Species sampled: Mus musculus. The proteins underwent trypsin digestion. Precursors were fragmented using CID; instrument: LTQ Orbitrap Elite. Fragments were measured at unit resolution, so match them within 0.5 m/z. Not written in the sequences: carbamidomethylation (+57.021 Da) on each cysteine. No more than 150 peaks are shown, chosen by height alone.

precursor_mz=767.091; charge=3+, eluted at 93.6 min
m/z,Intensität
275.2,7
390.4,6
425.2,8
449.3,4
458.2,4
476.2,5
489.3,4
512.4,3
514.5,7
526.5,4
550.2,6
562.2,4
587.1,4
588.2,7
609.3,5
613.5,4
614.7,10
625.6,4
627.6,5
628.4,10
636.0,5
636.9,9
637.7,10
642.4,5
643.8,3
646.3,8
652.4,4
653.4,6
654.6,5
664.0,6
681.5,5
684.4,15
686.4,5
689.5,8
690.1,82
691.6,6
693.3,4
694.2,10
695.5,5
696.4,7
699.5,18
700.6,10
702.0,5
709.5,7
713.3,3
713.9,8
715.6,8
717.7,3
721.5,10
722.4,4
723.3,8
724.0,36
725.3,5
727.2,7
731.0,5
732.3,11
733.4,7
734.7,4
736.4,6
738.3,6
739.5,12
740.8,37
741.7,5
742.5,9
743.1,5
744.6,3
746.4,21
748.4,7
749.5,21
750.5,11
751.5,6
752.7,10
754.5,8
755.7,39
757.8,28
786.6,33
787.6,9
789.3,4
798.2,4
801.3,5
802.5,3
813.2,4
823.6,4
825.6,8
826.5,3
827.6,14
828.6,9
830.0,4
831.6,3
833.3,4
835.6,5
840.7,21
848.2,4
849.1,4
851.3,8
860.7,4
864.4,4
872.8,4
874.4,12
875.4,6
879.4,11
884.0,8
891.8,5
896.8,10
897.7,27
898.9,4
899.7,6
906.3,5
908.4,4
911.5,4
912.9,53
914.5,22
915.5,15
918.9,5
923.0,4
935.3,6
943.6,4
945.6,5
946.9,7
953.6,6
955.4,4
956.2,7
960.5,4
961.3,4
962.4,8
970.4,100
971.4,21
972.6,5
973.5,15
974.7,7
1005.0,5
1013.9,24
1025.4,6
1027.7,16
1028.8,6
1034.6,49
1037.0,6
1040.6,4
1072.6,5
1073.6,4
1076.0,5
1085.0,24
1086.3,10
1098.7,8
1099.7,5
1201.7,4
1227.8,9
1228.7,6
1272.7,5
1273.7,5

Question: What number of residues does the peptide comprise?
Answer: 21 amino acid residues.

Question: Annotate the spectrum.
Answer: y2 275.2; y4 489.3; y6 699.5; y7 786.6; y8 914.5; y9 1027.7; y10 1098.7; y11 1227.8; y11++ 614.7; y15++ 827.6; y17++ 912.9; y18++ 970.4; y19+++ 690.1; y20++ 1085.0; b4 476.2; b6 646.3; b8 874.4; b9 973.5; b10 1072.6; b11 1201.7; b12 1272.7; b12++ 636.9; y6-H2O 681.5; y6 iso1 700.6; y7 iso1 787.6; b8 iso1 875.4; y8 iso1 915.5; b9 iso1 974.7; y9 iso1 1028.8; b10 iso1 1073.6; y10 iso1 1099.7; y11 iso1 1228.7; b12 iso1 1273.7

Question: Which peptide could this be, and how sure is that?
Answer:
1. MTKDGLLDVVEALQSPLVDKK 99%

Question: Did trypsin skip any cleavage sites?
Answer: Number missed: 2, directly after K3 and K20.